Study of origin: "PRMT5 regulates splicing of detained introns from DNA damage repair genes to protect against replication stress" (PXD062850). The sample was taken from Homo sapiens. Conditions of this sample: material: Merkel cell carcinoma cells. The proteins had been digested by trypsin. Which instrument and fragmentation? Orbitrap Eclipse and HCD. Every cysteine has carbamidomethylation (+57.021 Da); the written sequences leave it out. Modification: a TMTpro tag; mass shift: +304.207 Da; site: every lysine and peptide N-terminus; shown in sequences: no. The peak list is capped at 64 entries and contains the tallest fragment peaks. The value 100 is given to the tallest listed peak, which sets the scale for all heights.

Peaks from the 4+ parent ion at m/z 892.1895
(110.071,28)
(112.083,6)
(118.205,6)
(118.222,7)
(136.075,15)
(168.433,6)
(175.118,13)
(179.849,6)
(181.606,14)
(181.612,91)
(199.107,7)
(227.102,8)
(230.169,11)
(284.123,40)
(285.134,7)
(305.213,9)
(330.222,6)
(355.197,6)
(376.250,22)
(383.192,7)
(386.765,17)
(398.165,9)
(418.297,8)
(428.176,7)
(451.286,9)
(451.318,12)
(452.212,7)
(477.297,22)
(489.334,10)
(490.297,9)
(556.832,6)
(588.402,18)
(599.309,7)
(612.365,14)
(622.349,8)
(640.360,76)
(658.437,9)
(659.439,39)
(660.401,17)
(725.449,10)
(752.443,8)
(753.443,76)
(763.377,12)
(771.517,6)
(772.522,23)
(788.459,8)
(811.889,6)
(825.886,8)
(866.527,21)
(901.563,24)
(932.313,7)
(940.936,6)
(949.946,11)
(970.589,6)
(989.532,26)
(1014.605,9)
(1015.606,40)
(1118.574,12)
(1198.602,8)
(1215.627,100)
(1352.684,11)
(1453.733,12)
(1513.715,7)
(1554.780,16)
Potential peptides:
* ATYLIMGGDDGDHFTITTHPESNQGILTTR [very strong, 99%]
Chemical formula: C148[13C]7H242N40[15N]2O52S
Explained intensity: 55%
Species: Homo sapiens
Observed mass: 3564.729 Da
Ion assignments:
m/z 110.07: Imm-H
m/z 136.08: Imm-Y
m/z 175.12: y1
m/z 199.11: internal PE-CO
m/z 227.10: internal PE
m/z 285.13: internal HF
m/z 305.21: intact tag
m/z 376.25: b1
m/z 428.18: internal PESN
m/z 477.30: b2
m/z 490.30: y4
m/z 599.31: y11-H2O++
m/z 612.37: a3
m/z 622.35: b3-H2O
m/z 640.36: b3
m/z 660.40: y6
m/z 725.45: a4
m/z 753.44: b4
m/z 788.46: y7
m/z 825.89: b13++
m/z 866.53: b5
m/z 940.94: b15-H2O++
m/z 949.95: b15++
m/z 989.53: y9
m/z 1118.57: y10
m/z 1198.60: y11-NH3
m/z 1215.63: y11
m/z 1352.68: y12
m/z 1453.73: y13
m/z 1513.72: b12
m/z 1554.78: y14